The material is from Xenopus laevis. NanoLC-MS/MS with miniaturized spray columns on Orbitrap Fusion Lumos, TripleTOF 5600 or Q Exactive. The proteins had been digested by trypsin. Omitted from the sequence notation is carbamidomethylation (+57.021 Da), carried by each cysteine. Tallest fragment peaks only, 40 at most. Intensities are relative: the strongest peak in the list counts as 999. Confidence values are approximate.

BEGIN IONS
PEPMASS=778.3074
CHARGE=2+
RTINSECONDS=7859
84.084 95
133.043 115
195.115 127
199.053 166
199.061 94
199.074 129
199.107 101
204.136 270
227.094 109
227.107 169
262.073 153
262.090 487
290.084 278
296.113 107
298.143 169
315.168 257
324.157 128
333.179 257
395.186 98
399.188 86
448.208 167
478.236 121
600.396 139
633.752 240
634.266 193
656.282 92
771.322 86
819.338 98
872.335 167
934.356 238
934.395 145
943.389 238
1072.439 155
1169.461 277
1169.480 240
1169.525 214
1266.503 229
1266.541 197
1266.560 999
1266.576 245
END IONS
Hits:
* CEPPEATCYDEGK (99%)
Chemical formula: C63H94N16O26S2
Mass error: +2.3 ppm
Residues whose order the peaks leave open: C1-E2, C8-Y9, G12-K13
Fragment annotation: 262.090 = a2; 290.084 = b2; 204.136 = y2; 333.179 = y3; 315.168 = y3-18; 1169.480 = y10; 943.389 = y8; 1266.541 = y11; 298.143 = int(PEA); 227.107 = int(EP); 872.335 = y7; 448.208 = y4; 1072.439 = y9; 324.157 = int(EPP); 195.115 = int(PP); 133.043 = a1; 199.107 = int(EP-28); 84.084 = immonium K-17; 656.282 = int(PPEATC); 771.322 = y6; 399.188 = int(PEAT)